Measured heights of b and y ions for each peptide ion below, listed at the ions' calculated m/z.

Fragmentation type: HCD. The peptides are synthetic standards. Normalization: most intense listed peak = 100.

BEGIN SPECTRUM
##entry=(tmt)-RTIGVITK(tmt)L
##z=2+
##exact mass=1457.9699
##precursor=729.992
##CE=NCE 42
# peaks
386.271, 100 = b(1)+
487.319, 21 = b(2)+
489.360, 63 = y(2)+
590.407, 89 = y(3)+
600.403, 16 = b(3)+
657.424, 21 = b(4)+
664.445, 63 = b(8)++
703.492, 53 = y(4)+
756.493, 26 = b(5)+
802.560, 16 = y(5)+
859.581, 53 = y(6)+
869.577, 16 = b(6)+
970.625, 21 = b(7)+
972.665, 32 = y(7)+
1073.713, 47 = y(8)+
END SPECTRUM

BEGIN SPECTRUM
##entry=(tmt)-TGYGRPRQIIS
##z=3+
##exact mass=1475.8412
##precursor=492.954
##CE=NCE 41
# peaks
106.050, 8 = y(1)+
219.134, 6 = y(2)+
331.218, 9 = b(1)+
382.716, 21 = b(5)++
388.239, 40 = b(2)+
431.243, 4 = b(6)++
509.293, 61 = b(7)++
545.312, 1 = y(9)++
551.303, 100 = b(3)+
573.323, 10 = b(8)++
573.823, 11 = y(10)++
608.324, 19 = b(4)+
616.378, 10 = y(5)+
629.865, 5 = b(9)++
713.430, 24 = y(6)+
764.425, 2 = b(5)+
861.478, 4 = b(6)+
END SPECTRUM

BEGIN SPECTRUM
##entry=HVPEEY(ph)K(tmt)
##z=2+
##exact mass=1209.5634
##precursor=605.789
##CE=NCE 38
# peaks
237.135, 81 = b(2)+
376.276, 19 = y(1)+
487.725, 35 = y(5)++
537.260, 2 = y(6)++
619.305, 12 = y(2)+
748.348, 10 = y(3)+
877.391, 5 = y(4)+
974.443, 100 = y(5)+
1073.512, 4 = y(6)+
END SPECTRUM

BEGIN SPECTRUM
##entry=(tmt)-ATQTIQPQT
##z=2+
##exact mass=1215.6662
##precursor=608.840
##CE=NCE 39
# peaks
248.124, 13 = y(2)+
301.207, 19 = b(1)+
345.177, 56 = y(3)+
402.255, 18 = b(2)+
530.314, 44 = b(3)+
586.320, 5 = y(5)+
631.361, 100 = b(4)+
744.445, 56 = b(5)+
872.504, 54 = b(6)+
END SPECTRUM

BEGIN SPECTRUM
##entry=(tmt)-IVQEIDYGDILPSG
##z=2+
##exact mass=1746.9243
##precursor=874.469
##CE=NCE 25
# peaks
163.071, 2 = y(2)+
260.124, 100 = y(3)+
373.208, 17 = y(4)+
442.323, 5 = b(2)+
699.424, 4 = b(4)+
812.508, 13 = b(5)+
927.535, 21 = b(6)+
1090.598, 6 = b(7)+
1147.620, 6 = b(8)+
1262.647, 33 = b(9)+
1375.731, 28 = b(10)+
1488.815, 55 = b(11)+
END SPECTRUM

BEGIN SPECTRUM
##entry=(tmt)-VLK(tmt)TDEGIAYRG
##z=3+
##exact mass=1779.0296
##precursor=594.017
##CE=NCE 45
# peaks
232.140, 19 = y(2)+
329.239, 81 = b(1)+
395.204, 10 = y(3)+
400.294, 13 = b(3)++
442.323, 33 = b(2)+
450.818, 30 = b(4)++
466.241, 15 = y(4)+
508.331, 64 = b(5)++
572.853, 29 = b(6)++
601.363, 100 = b(7)++
636.346, 52 = y(6)+
657.905, 17 = b(8)++
669.864, 5 = y(10)++
693.424, 9 = b(9)++
726.406, 14 = y(11)++
765.389, 94 = y(7)+
880.416, 9 = y(8)+
981.464, 19 = y(9)+
1451.806, 6 = y(11)+
END SPECTRUM